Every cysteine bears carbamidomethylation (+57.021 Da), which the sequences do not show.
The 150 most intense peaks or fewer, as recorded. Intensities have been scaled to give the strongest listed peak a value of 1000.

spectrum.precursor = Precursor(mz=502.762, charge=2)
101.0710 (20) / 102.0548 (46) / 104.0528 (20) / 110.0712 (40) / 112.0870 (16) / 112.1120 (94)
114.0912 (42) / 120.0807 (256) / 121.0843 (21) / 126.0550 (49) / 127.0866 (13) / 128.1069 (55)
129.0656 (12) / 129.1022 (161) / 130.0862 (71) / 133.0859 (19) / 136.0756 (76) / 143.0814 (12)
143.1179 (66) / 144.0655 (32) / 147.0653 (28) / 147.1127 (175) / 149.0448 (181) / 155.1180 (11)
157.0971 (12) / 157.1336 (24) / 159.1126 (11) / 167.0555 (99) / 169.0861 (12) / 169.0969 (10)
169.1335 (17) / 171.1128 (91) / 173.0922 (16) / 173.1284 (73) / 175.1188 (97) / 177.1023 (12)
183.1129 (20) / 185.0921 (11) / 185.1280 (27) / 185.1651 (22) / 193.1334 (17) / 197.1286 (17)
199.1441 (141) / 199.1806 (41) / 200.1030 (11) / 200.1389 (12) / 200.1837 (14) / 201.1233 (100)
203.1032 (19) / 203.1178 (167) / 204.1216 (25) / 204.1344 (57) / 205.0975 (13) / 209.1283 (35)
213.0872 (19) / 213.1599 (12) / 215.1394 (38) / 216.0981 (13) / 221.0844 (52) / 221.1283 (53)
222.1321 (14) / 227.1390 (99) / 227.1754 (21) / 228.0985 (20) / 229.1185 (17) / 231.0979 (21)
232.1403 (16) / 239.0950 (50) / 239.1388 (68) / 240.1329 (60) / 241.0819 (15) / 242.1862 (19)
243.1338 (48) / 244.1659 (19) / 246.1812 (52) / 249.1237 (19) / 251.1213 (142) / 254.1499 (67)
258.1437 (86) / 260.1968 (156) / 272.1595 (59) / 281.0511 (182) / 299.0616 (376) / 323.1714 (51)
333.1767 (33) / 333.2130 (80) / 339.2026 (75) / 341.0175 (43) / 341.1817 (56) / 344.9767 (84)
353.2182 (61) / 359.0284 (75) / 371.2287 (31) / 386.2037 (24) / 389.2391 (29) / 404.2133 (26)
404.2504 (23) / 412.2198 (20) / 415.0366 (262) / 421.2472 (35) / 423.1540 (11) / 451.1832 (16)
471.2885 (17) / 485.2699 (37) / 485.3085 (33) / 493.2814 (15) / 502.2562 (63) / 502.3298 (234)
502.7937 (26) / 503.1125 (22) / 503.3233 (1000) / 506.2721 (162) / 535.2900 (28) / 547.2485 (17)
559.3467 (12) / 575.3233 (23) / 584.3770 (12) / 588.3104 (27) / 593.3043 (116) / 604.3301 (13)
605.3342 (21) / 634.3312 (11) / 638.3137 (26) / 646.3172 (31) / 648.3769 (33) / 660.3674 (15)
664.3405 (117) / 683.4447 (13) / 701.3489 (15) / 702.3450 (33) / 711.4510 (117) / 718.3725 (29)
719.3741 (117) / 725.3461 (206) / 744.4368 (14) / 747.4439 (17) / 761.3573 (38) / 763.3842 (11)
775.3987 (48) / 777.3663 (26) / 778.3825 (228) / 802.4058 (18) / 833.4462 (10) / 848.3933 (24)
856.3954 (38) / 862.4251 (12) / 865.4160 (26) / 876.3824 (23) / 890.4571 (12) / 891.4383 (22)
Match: (+26)-LSNASPSFR (confidence 0.85)
Modified residues: an acetaldehyde adduct on the N-terminus | Theoretical neutral mass: 1003.5087 Da | Explained intensity: 18% | Bond coverage: 6 of 8 | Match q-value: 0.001 | Measured neutral mass: 1003.509 Da | Order not fixed by the main ion series: P6-F8
Fragment matches: y1 = 175.1188, y4 = 506.2721, y5 = 593.3043, y6 = 664.3405, y7 = 778.3825, y8 = 865.4160, b2 = 227.1390, b3 = 341.1817, b4 = 412.2198, y7-17 = 761.3573, y8-17 = 848.3933, b2-18 = 209.1283, b3-18 = 323.1714, a1 = 112.1120, a2 = 199.1441, imm R-17 = 112.0870, imm F = 120.0807, imm F isotope = 121.0843

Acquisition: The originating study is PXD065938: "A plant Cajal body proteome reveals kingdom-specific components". The sample is from Nicotiana benthamiana. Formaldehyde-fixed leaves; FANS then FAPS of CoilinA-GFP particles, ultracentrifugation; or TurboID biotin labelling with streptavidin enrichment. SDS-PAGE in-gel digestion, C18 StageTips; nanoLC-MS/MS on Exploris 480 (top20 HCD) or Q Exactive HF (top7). Sample details: material: leaf nuclear fractions and isolated Cajal bodies; extract: fluorescence-activated sorted nuclei and particles, crosslink reversed; method: label-free, Orbitrap Exploris 480, top20 HCD; pooled peak list. Enzymatic digestion was performed using trypsin. Fragment peaks have been charge-reduced to 1+ wherever their charge could be determined.